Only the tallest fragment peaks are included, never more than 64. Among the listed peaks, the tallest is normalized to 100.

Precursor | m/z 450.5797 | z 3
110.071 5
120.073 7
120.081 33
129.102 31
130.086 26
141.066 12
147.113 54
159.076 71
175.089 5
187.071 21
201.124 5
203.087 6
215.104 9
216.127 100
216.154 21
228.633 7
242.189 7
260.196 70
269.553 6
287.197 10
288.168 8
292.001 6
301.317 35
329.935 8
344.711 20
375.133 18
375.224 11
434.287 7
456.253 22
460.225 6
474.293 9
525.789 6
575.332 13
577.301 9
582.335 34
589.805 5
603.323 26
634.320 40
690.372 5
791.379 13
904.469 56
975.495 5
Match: DALRFLGCVDIK
Posterior probability: 0.99
Mods: none
Formula: C60H100N16O17S
Calculated monoisotopic mass: 1348.7173 Da
Intensity explained: 61%
Cleavages seen: 10 of 11
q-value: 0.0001
Protein match: 26S proteasome non-ATPase regulatory subunit 13 (Psmd13, Q9WVJ2)
Position in protein: 175-186
Order taken from the database: D1-A2
Peak labels:
ion	m/z
y1	147.113
y2	260.196
y3	375.224
y4	474.293
y5	577.301
y6	634.320
y9^2+	525.789
y10^2+	582.335
b2	187.071
b4	456.253
b4^2+	228.633
b5	603.323
b9	975.495
y1-H2O	129.102
y1-NH3	130.086
y2-H2O	242.189
a2	159.076
a5	575.332
internal CV-CO	175.089
internal CV	203.087
internal VD	215.104
internal GCVD	375.133
immonium F	120.081

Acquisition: The sample comes from Mus musculus. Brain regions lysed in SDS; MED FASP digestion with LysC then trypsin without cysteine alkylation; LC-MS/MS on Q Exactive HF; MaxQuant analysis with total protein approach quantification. Sample details: strain: C57BL/10J; extract: SDS lysate, MED FASP LysC and trypsin digest. The peptides result from digestion with trypsin. The measurements used Q Exactive HF as the mass spectrometer and HCD for fragmentation.